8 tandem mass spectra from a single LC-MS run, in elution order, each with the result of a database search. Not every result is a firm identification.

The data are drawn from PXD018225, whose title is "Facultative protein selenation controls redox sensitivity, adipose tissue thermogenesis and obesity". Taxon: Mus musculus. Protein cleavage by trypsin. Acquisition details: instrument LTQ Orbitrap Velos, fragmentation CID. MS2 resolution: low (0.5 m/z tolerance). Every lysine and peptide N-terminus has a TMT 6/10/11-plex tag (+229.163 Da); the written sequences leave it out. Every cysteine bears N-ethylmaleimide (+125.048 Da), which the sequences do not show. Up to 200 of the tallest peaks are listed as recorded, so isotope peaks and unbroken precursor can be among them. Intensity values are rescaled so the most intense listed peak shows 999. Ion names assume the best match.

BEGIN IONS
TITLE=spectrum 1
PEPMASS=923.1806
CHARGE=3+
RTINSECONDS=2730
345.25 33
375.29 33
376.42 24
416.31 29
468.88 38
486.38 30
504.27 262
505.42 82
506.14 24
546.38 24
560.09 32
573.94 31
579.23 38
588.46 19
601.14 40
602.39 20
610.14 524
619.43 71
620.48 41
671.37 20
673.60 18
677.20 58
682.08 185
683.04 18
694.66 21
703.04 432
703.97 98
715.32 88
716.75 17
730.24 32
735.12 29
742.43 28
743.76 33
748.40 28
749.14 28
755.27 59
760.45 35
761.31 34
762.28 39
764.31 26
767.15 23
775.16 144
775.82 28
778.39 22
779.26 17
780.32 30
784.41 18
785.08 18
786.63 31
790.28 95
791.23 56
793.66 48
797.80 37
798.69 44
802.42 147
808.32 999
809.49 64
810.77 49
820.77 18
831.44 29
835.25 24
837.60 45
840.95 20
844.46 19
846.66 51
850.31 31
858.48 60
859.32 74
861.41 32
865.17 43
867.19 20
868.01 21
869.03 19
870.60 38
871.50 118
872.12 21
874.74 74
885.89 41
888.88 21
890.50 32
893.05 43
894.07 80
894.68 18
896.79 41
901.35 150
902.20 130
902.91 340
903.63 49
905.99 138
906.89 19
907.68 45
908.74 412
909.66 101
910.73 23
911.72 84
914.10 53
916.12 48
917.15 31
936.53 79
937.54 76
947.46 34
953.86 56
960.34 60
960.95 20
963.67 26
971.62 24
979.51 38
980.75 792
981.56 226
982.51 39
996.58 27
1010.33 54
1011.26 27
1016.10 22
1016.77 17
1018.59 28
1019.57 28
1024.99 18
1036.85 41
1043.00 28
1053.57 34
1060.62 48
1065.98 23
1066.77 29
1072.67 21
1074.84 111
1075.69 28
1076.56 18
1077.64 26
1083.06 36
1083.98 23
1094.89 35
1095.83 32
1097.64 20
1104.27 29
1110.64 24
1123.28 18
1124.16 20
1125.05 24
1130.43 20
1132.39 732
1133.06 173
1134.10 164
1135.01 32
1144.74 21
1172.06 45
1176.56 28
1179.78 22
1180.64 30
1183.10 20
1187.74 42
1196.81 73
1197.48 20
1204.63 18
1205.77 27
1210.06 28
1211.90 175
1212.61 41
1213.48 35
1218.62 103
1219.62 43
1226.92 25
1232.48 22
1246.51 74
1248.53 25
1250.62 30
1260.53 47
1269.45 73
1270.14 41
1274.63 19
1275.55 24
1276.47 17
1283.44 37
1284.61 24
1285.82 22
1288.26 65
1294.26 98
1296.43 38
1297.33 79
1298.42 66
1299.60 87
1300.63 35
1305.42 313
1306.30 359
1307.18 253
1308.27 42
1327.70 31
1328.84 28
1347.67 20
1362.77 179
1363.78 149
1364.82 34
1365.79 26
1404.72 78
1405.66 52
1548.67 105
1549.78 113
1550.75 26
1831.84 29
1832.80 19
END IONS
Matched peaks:
b1: 345.25
y3: 375.29
b2: 416.31
y4: 504.27
y4 iso1: 505.42
b3: 579.23
y8(2+): 610.14
y5: 619.43
b8(2+): 682.08
y10(2+): 703.04
y6: 748.40
b10(2+): 775.16
y17(3+): 808.32
y7: 861.41
b4: 936.53
b13(2+): 1074.84
b14(2+): 1132.39
y17(2+): 1211.90
y8: 1218.62
y8 iso1: 1219.62
b8: 1362.77
b8 iso1: 1363.78
y10: 1404.72
y10 iso1: 1405.66
b10: 1548.67
b10 iso1: 1549.78
Interpretation: DAYKPITDADKIEDEVTR picked at isotope +1
Assignment confidence: high, 99%
Competing matches: nothing close
Mods: only the fixed ones
Calculated mass: 2765.5056 Da

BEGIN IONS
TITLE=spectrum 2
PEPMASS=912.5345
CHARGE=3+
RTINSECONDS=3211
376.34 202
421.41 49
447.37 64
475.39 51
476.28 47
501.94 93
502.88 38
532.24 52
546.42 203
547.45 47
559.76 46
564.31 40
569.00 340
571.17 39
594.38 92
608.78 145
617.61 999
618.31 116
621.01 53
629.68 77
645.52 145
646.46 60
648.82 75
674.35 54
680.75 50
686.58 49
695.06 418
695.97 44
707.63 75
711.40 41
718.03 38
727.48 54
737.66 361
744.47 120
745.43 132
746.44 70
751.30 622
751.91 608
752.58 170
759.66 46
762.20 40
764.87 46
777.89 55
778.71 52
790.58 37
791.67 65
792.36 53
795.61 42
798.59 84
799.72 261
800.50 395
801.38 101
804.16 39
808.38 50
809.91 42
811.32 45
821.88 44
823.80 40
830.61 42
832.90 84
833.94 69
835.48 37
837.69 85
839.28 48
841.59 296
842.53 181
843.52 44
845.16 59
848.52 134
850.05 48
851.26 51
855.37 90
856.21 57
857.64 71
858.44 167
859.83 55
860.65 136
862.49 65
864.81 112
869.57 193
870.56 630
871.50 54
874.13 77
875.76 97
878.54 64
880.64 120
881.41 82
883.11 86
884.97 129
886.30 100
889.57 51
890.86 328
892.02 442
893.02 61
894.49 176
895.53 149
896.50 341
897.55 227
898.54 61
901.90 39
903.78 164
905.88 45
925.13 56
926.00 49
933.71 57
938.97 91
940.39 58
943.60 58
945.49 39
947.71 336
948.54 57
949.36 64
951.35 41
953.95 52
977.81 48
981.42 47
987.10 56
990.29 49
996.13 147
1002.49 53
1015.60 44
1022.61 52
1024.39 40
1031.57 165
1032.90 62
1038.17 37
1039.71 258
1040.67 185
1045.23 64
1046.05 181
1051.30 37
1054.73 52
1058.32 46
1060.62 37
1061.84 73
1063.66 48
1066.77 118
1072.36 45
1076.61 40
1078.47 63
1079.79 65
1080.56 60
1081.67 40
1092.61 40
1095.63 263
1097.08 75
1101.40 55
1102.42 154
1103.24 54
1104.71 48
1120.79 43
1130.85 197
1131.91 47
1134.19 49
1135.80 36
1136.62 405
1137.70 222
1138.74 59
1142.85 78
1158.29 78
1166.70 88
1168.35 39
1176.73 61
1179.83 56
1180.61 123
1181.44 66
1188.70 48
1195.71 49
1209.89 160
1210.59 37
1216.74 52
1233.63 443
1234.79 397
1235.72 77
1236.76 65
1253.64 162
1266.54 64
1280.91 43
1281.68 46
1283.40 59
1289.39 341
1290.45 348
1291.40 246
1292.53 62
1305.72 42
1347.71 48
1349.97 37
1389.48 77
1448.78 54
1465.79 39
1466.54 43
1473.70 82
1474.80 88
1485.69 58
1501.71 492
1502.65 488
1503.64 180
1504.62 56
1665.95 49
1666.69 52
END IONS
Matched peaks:
y1: 376.34
y2: 475.39
b8(2+): 501.94
b3: 532.24
y3: 546.42
y3 iso1: 547.45
y9(2+): 569.00
y10(2+): 617.61
y4: 645.52
y4 iso1: 646.46
b12(2+): 695.06
y5: 744.47
b6: 745.43
b6 iso1: 746.44
b13(2+): 751.30
b14(2+): 799.72
y6: 841.59
y6 iso1: 842.53
b15(2+): 848.52
b17(2+): 947.71
b8: 1002.49
y18(2+): 1031.57
y8: 1039.71
y8 iso1: 1040.67
b19(2+): 1046.05
y19(2+): 1066.77
y20(2+): 1102.42
b21(2+): 1130.85
y9: 1136.62
y9 iso1: 1137.70
b22(2+): 1180.61
y22(2+): 1209.89
y10: 1233.63
y10 iso1: 1234.79
b13: 1501.71
b13 iso1: 1502.65
Interpretation: SSQAAATRPASMLPPPTPVVAVK picked at isotope +1
Assignment confidence: fairly high, 90%
Competing matches: SSQ[Deamidated]AAATRPASMLPPPTPVVAVK, very low, 10%
The 1 Da shift has two readings: isotope or deamidation.
Mods: only the fixed ones
Calculated mass: 2733.5617 Da

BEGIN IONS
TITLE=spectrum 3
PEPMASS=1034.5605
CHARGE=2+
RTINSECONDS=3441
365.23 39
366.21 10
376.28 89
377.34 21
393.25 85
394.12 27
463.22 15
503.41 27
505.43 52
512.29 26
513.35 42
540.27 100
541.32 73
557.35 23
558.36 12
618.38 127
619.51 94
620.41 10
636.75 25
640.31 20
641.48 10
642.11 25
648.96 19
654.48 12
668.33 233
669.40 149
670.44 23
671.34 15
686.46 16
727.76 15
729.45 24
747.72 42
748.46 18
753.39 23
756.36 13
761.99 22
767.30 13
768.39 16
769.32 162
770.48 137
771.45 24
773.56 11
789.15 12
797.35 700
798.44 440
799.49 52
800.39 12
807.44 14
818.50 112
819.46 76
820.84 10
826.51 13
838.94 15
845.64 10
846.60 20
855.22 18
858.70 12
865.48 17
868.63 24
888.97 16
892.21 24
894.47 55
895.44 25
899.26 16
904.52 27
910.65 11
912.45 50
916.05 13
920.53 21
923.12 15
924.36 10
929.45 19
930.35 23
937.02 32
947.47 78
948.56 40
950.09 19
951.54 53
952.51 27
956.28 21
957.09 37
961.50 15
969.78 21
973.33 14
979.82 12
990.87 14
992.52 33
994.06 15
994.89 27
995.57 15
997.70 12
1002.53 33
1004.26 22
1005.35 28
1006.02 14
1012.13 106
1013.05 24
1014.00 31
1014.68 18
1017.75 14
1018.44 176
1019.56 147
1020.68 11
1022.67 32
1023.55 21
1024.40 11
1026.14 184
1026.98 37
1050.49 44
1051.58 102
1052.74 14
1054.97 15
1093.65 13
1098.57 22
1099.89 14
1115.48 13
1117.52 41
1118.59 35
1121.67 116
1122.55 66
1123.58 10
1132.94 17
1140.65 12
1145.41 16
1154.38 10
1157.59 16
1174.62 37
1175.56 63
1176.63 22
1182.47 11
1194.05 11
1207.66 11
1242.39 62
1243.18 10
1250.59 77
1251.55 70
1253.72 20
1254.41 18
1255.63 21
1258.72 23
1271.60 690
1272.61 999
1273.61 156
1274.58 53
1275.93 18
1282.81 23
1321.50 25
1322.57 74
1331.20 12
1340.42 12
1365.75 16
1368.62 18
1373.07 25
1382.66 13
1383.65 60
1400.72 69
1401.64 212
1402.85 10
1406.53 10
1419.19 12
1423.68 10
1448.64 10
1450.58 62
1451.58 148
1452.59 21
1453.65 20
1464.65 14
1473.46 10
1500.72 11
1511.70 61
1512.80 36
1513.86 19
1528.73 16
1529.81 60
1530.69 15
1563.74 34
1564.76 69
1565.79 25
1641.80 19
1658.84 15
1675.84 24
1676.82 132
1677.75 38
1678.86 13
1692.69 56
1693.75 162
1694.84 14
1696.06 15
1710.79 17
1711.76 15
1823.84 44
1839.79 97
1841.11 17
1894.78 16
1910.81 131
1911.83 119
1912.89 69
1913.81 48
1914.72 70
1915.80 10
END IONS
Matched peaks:
a1: 365.23
y1: 376.28
y1 iso1: 377.34
b1: 393.25
b1 iso1: 394.12
y2: 505.43
a2: 512.29
b2: 540.27
y3: 618.38
b3: 668.33
y4-18: 729.45
a4: 769.32
b4: 797.35
b4 iso1: 798.44
y5: 818.50
y5 iso1: 819.46
b5: 894.47
b5 iso1: 895.44
y6: 947.47
y6 iso1: 948.56
b6: 951.54
b6 iso1: 952.51
y7: 1018.44
b7: 1050.49
y8: 1117.52
y8 iso1: 1118.59
b8: 1121.67
b8 iso1: 1122.55
y9: 1174.62
b9: 1250.59
b9 iso1: 1251.55
y10-18: 1253.72
y10: 1271.60
y11-17: 1383.65
y11: 1400.72
b12: 1563.74
Interpretation: YFQEPGVAEAELEK
Assignment confidence: high, 99%
Competing matches: nothing close
Mods: only the fixed ones
Calculated mass: 2067.0930 Da
Peptide ends: one end was not made by the enzyme

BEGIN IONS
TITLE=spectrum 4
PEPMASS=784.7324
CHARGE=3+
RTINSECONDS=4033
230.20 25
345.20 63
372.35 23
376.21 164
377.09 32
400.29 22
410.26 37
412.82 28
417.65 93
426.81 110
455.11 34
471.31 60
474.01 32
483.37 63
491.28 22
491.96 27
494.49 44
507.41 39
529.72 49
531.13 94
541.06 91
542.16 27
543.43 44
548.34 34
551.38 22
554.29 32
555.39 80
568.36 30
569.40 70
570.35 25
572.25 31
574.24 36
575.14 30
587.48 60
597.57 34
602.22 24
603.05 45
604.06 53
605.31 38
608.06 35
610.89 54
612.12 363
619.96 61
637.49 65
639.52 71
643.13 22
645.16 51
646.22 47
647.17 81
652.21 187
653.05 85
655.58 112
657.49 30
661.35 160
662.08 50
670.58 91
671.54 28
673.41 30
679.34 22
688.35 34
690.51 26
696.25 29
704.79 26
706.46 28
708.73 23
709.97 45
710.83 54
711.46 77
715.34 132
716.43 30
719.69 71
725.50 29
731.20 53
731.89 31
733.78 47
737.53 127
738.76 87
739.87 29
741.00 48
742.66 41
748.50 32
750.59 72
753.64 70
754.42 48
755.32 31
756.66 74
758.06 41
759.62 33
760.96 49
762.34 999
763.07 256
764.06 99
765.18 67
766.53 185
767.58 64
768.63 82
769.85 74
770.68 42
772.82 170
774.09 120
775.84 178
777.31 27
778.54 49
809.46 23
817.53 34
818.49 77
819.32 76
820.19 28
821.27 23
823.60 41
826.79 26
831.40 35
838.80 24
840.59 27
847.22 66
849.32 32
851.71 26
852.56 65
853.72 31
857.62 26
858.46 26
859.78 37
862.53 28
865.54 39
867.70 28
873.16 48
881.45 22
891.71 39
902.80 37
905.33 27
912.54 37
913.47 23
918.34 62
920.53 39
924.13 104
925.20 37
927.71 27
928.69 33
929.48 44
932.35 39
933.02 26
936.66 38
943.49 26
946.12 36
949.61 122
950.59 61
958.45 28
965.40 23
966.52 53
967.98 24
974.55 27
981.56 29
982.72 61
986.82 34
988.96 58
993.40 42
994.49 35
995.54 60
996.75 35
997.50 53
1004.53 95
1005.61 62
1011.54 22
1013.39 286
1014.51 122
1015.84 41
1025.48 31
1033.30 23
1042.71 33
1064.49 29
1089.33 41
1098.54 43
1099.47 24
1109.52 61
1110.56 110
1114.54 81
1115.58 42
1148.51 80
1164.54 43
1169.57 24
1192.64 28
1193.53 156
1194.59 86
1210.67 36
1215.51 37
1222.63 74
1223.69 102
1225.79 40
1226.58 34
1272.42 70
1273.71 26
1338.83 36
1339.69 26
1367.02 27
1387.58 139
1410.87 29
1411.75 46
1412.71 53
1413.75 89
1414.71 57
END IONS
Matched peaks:
b6(2+): 426.81
b11-18(2+): 661.35
b11(2+): 670.58
b5: 715.34
b5 iso1: 716.43
b13(2+): 768.63
b16(2+) or y18(2+): 1004.53
y8: 1013.39
y8 iso1: 1014.51
y9: 1114.54
y9 iso1: 1115.58
y10: 1215.51
y12: 1387.58
Interpretation: N[Deamidated]ALVSHLDGTTPVCEDIGR
Assignment confidence: high, 98%
Competing matches: nothing close
Mods: deamidation on N1
Calculated mass: 2351.1630 Da

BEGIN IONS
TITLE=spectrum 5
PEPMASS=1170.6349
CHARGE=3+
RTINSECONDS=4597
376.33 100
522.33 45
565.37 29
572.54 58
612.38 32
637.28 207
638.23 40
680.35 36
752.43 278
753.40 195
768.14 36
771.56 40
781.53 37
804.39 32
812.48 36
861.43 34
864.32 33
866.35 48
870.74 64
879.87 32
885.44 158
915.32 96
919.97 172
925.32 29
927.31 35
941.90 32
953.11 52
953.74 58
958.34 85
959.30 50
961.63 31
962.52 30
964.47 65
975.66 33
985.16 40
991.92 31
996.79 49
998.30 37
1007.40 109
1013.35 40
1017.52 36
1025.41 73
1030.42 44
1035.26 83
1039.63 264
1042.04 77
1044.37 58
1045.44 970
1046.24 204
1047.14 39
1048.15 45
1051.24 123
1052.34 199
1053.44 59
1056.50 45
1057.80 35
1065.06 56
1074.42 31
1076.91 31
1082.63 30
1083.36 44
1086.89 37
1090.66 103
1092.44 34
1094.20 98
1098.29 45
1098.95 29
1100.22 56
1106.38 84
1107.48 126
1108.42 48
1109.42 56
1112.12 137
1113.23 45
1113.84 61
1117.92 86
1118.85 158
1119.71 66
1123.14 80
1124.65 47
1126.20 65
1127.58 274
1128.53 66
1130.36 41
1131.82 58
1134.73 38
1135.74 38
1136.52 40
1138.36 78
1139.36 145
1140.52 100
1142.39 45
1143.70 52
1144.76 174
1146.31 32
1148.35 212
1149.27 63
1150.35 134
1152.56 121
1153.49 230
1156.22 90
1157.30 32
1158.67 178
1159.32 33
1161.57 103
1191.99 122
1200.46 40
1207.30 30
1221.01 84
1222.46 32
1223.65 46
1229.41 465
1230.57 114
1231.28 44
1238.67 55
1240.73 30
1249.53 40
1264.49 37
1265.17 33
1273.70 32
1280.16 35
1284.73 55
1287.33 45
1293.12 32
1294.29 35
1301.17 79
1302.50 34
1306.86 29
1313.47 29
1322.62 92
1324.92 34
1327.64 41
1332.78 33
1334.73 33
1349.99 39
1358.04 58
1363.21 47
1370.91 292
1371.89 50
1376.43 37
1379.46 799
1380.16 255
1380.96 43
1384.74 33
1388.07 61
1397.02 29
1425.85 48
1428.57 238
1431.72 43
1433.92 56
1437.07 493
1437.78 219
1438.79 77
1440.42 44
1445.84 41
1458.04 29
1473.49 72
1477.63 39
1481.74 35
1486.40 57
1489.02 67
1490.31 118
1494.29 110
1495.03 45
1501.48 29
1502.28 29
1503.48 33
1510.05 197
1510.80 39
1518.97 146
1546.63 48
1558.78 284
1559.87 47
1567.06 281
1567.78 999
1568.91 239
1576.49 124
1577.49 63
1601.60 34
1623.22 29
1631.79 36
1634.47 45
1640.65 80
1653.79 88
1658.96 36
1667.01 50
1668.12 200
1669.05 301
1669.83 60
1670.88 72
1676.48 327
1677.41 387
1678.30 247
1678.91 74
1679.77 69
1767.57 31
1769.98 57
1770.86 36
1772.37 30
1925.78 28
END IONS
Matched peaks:
y1: 376.33
b2: 522.33
b3: 637.28
b3 iso1: 638.23
b4: 752.43
b5: 866.35
y20(3+): 919.97
b23(3+): 1045.44
y23(3+): 1051.24
b7: 1052.34
b7 iso1: 1053.44
b8: 1109.42
y5: 1124.65
y17(2+): 1229.41
y6: 1238.67
y19(2+): 1322.62
y20(2+): 1379.46
y21(2+): 1437.07
y22(2+): 1494.29
b22(2+): 1510.05
b23(2+): 1567.78
y11: 1769.98
y11 iso1: 1770.86
Interpretation: EYDDNGEGITIFRPLHLANKFEDK picked at isotope +1
Assignment confidence: fairly high, 90%
Competing matches: EYDDN[Deamidated]GEGITIFRPLHLANKFEDK, very low, 5%
The 1 Da shift has two readings: isotope or deamidation.
Mods: only the fixed ones
Calculated mass: 3507.8607 Da

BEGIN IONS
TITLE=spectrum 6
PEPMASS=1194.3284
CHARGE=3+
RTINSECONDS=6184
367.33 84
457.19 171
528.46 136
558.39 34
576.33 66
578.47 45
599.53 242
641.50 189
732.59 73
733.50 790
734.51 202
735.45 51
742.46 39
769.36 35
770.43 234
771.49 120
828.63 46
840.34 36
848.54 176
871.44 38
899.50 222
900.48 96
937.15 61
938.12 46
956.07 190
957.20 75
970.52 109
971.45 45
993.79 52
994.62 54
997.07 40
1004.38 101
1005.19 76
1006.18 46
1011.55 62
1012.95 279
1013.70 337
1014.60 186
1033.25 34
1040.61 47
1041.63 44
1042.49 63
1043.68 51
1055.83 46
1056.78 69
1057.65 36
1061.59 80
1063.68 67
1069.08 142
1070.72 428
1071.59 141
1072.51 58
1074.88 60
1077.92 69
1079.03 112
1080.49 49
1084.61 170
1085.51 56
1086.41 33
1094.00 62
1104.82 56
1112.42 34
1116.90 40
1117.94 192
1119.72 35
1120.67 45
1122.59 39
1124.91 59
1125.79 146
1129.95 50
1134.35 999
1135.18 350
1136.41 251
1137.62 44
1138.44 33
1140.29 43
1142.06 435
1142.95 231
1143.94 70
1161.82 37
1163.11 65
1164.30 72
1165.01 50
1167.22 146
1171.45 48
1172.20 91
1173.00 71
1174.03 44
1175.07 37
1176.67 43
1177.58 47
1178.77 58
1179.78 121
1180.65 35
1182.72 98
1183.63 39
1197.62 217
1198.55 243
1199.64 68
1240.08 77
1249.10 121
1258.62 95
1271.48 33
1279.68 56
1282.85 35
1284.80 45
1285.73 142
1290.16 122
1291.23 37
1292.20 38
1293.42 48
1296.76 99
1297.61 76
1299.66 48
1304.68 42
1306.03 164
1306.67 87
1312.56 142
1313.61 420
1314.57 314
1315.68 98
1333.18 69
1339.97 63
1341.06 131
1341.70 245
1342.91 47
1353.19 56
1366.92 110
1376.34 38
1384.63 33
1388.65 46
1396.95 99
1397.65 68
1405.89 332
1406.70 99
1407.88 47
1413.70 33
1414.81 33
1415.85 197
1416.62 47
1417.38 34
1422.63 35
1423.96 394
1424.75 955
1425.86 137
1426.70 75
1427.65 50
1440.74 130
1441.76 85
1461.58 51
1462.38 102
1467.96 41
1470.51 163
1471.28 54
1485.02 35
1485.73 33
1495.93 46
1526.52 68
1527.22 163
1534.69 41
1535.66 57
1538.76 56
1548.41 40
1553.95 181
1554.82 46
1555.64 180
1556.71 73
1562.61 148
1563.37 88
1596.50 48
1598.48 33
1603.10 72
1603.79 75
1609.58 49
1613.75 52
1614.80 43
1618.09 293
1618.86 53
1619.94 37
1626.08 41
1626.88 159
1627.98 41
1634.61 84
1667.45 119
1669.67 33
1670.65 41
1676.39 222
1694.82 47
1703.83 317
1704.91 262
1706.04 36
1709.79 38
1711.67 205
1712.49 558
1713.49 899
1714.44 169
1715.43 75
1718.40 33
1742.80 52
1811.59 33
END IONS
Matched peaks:
y2(2+): 367.33
b2: 457.19
y5(2+): 599.53
b4: 641.50
y2: 733.50
y2 iso1: 734.51
b5: 770.43
b5 iso1: 771.49
y3: 848.54
b6: 899.50
b6 iso1: 900.48
y9(2+): 956.07
b7: 970.52
b7 iso1: 971.45
y4-17: 994.62
y4: 1011.55
y10(2+): 1013.70
b8: 1084.61
b8 iso1: 1085.51
y5: 1197.62
b9: 1198.55
b9 iso1: 1199.64
y14(2+): 1249.10
b18(2+): 1285.73
y15(2+): 1306.03
y6: 1312.56
b10: 1313.61
b10 iso1: 1314.57
y16(2+): 1341.70
y17(2+): 1405.89
b20-18(2+): 1415.85
b20(2+): 1424.75
y7: 1440.74
y7 iso1: 1441.76
y19(2+): 1527.22
y8 or y20-18(2+): 1553.95
b12: 1555.64
b12 iso1: 1556.71
y21(2+): 1626.88
Interpretation: VQALEEANNDLEN[Deamidated]KIQDWYDKK
Assignment confidence: low, 50%
Competing matches: VQALEEANN[Deamidated]DLENKIQDWYDKK, very low, 20%; VQALEEANNDLENKIQDWYDKK picked at isotope +1, very low, 15%; another sequence or form, very low, 15%
The 1 Da shift has two readings: isotope or deamidation.

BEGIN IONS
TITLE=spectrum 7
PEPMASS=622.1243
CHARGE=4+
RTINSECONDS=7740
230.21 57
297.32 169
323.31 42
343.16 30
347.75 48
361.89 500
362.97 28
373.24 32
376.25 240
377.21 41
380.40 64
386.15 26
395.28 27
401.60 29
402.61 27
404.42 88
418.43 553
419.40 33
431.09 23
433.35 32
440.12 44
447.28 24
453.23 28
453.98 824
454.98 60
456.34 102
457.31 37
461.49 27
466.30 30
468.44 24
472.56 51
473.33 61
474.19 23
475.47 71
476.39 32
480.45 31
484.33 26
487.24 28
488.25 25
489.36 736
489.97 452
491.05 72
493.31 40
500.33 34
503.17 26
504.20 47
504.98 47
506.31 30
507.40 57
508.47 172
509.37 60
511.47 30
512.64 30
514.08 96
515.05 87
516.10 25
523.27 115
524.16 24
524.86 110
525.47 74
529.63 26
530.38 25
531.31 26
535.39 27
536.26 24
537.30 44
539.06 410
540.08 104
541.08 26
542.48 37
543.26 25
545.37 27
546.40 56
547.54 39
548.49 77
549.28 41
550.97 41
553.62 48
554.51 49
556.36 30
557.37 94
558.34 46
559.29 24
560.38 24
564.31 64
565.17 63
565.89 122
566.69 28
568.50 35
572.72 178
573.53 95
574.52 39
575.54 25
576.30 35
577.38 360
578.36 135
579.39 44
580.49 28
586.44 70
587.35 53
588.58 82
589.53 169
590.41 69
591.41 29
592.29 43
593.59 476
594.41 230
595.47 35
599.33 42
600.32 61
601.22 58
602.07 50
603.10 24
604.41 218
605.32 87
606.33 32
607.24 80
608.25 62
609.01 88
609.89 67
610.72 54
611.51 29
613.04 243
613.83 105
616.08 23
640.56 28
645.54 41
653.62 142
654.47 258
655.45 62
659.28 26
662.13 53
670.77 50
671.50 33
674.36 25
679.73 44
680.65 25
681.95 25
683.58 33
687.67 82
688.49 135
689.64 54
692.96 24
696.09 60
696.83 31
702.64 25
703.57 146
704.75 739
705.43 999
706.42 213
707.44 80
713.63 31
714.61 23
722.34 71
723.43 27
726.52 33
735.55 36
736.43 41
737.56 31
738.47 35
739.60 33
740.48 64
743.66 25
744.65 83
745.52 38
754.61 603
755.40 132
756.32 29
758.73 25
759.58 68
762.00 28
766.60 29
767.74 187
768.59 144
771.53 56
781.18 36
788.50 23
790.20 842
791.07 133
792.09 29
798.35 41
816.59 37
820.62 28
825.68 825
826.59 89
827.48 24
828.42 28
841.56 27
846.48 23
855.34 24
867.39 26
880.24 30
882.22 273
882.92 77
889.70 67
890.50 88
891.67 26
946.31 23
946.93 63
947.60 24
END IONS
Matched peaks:
b3(2+): 297.32
b4(2+): 361.89
b5(2+): 418.43
b6(2+): 453.98
b2: 456.34
b2 iso1: 457.31
b7(2+): 489.36
y7(2+): 508.47
b8(2+): 539.06
y14(3+): 588.58
b3: 593.59
b3 iso1: 594.41
y10(2+): 704.75
y11(2+): 754.61
y12(2+): 790.20
y13(2+): 825.68
y14(2+): 882.22
Interpretation: LIHELAAVYTEAIADIKR picked at isotope +1
Assignment confidence: high, 98%
Competing matches: nothing close
Mods: only the fixed ones
Calculated mass: 2483.4517 Da

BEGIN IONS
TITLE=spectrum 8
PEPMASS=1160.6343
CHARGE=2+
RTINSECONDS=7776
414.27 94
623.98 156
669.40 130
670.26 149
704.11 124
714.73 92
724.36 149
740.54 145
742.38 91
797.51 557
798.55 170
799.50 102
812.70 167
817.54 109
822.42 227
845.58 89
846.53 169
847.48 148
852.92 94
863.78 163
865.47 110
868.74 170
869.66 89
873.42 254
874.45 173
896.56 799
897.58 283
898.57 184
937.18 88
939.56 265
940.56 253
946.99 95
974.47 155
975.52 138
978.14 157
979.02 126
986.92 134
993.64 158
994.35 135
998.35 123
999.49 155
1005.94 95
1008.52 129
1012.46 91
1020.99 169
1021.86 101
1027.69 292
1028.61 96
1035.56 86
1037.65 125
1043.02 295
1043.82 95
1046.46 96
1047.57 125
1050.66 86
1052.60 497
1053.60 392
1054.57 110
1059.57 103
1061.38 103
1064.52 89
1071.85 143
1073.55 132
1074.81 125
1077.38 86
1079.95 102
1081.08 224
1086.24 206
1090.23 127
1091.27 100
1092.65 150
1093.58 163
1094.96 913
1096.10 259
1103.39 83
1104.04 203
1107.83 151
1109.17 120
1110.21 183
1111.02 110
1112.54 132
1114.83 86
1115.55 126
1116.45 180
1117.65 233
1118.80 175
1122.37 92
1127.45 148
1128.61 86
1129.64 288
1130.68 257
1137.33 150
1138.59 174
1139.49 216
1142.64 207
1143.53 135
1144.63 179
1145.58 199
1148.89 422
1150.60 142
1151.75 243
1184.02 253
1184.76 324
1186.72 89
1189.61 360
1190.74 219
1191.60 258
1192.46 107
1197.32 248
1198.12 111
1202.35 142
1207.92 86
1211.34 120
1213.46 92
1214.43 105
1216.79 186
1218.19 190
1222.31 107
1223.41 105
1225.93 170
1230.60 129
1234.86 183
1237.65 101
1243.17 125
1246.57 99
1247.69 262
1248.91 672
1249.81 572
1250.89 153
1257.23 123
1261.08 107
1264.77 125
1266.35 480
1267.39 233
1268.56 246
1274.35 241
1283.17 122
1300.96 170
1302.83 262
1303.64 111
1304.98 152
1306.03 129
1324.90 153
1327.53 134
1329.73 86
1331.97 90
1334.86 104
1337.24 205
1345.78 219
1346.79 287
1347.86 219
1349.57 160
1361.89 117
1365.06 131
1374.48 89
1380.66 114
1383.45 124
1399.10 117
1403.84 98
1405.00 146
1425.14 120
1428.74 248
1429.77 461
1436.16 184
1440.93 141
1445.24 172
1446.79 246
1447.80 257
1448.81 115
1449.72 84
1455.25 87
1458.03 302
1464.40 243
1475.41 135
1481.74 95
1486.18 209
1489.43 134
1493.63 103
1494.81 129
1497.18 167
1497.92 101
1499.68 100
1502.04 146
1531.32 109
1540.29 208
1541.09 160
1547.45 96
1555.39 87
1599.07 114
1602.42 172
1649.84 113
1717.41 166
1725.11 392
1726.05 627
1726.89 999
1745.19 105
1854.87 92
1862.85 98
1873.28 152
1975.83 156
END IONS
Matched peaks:
y7: 873.42
y7 iso1: 874.45
b7: 939.56
y8: 974.47
b8: 1052.60
b8 iso1: 1053.60
y9: 1073.55
b18(2+): 1094.96
b9: 1189.61
b9 iso1: 1190.74
b10: 1246.57
b11: 1345.78
y12: 1380.66
b12: 1446.79
b12 iso1: 1447.80
y13: 1493.63
b15-18: 1726.05
Interpretation: DLGPTLLIHGVTPVTCTDL picked at isotope +1
Assignment confidence: very low, 35%
Competing matches: another sequence or form, medium, 65%